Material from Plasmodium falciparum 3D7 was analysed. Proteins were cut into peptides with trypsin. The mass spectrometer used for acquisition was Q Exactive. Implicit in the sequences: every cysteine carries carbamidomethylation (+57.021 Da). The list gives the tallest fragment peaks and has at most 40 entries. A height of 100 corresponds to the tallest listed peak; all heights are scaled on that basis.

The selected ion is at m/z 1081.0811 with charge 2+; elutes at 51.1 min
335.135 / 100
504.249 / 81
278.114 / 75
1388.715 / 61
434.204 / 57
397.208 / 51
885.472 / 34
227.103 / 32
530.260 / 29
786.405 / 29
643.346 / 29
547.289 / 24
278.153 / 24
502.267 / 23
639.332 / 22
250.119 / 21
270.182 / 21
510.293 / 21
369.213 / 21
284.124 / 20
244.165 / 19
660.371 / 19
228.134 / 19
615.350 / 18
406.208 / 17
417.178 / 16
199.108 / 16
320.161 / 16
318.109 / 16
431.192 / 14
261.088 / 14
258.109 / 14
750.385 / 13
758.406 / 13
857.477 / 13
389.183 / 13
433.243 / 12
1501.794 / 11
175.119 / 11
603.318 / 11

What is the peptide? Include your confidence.
NYGVILLPEGLIEFVPEMK [0.99]

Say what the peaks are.
278.153 y2 | 504.249 y4 | 603.318 y5 | 750.385 y6 | 1388.715 y12 | 1501.794 y13 | 278.114 b2 | 335.135 b3 | 434.204 b4 | 547.289 b5 | 660.371 b6 | 389.183 y3-H2O | 261.088 b2-NH3 | 318.109 b3-NH3 | 417.178 b4-NH3 | 530.260 b5-NH3 | 643.346 b6-NH3 | 250.119 a2 | 406.208 a4 | 199.108 internal-PE-CO | 227.103 internal-PE | 270.182 internal-GVI | 284.124 internal-PEG | 320.161 internal-YGV | 397.208 internal-LPEG | 433.243 internal-YGVI | 510.293 internal-PEGLI | 639.332 internal-PEGLIE

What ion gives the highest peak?
The signal at m/z 335.135 is annotated b3: the first 3 residues (NYG), charge 1+.

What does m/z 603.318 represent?
m/z 603.318 is identified as y5, representing the last 5 residues (VPEMK), charge 1+.

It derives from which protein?
Probable ATP-dependent 6-phosphofructokinase (PF3D7_0915400, Q8I2Z8), residues 411 to 429.